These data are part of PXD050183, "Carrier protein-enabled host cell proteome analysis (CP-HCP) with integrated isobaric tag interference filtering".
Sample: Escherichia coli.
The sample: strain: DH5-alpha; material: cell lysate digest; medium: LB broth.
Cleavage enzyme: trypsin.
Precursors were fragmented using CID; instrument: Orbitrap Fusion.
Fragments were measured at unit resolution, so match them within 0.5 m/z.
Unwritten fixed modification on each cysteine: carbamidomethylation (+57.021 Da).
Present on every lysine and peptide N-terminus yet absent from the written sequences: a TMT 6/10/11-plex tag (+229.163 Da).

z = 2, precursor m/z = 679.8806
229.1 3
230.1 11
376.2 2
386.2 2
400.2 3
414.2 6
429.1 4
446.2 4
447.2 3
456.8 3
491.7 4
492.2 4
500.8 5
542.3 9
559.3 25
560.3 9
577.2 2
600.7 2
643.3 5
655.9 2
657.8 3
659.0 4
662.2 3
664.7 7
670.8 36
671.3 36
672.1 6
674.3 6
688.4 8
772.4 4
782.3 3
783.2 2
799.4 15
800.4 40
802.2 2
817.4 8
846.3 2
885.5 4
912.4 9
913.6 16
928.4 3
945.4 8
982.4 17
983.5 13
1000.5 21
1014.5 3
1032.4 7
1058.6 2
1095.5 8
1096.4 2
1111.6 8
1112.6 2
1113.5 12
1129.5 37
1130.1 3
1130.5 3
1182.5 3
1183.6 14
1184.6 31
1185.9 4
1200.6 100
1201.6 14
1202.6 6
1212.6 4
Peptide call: PSQEELSIAR 99%
PTMs: only the fixed ones; Chemical formula: C55[13C]4H100N15[15N]O20; Precursor mass error: +4.6 ppm; Share of listed intensity explained: 48%; Backbone bonds with an ion: 9 of 9; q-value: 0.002; Cleavage: one end was not made by the enzyme; Order not shown by the fragments: none
Identified fragments:
229.1 3 y(2)-NH3
230.1 11 ?
376.2 2 ?
386.2 2 a(2)
400.2 3 ?
414.2 6 b(2)
429.1 4 y(4)-NH3
446.2 4 y(4)
447.2 3 ?
456.8 3 ?
491.7 4 ?
492.2 4 ?
500.8 5 ?
542.3 9 b(3)
559.3 25 y(5)
560.3 9 y(5)+i
577.2 2 ?
600.7 2 ?
643.3 5 a(4)
655.9 2 ?
657.8 3 ?
659.0 4 ?
662.2 3 ?
664.7 7 ?
670.8 36 precursor-H2O²⁺
671.3 36 ?
672.1 6 ?
674.3 6 ?
688.4 8 y(6)
772.4 4 a(5)
782.3 3 b(5)-H2O
783.2 2 ?
799.4 15 y(7)-H2O
800.4 40 b(5)
802.2 2 ?
817.4 8 y(7)
846.3 2 ?
885.5 4 ?
912.4 9 ?
913.6 16 b(6)
928.4 3 y(8)-NH3
945.4 8 y(8)
982.4 17 b(7)-H2O
983.5 13 ?
1000.5 21 b(7)
1014.5 3 y(9)-H2O
1032.4 7 y(9)
1058.6 2 ?
1095.5 8 b(8)-H2O
1096.4 2 b(8)-H2O+i
1111.6 8 ?
1112.6 2 ?
1113.5 12 b(8)
1129.5 37 ?
1130.1 3 ?
1130.5 3 ?
1182.5 3 ?
1183.6 14 ?
1184.6 31 b(9)
1185.9 4 ?
1200.6 100 ?
1201.6 14 ?
1202.6 6 ?
1212.6 4 ?